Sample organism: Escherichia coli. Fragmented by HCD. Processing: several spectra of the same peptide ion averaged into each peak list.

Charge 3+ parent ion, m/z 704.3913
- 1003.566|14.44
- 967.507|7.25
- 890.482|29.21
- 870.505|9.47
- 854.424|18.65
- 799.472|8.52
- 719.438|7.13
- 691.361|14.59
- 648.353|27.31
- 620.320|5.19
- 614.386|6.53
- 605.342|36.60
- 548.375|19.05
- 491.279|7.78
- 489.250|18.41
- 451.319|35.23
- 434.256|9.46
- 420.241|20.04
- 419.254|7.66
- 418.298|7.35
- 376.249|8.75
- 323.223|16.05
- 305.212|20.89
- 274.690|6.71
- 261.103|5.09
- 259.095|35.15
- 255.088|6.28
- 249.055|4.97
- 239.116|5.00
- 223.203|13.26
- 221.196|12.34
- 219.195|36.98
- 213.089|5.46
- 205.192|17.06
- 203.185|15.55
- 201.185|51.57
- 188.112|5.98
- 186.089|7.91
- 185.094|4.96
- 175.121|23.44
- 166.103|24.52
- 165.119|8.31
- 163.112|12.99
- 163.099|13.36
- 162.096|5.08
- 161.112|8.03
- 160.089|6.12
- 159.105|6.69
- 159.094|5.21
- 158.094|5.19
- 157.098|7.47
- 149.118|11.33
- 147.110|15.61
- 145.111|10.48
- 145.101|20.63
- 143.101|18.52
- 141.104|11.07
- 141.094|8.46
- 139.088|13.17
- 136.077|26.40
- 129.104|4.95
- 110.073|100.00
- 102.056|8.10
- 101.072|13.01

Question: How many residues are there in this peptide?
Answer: 13 residues.

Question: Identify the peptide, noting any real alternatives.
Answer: [iTRAQ8plex]-DIDIELHTAGQYK[iTRAQ8plex] (very high, 99%)

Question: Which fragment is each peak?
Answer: 110.073 is immonium H, 451.319 is y1, 890.482 is b5, 648.353 is b3, 136.077 is immonium Y, 305.212 is intact tag, 420.241 is b1, 1003.566 is b6, 101.072 is immonium Q, 870.505 is y5, 799.472 is y4, 102.056 is immonium E, 614.386 is y2

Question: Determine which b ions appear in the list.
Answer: b1, b3, b5 and b6.

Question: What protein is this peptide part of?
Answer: Probable protease SohB (sohB, P0AG14), residues 218 to 230.

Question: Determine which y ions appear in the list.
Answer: y1, y2, y4 and y5.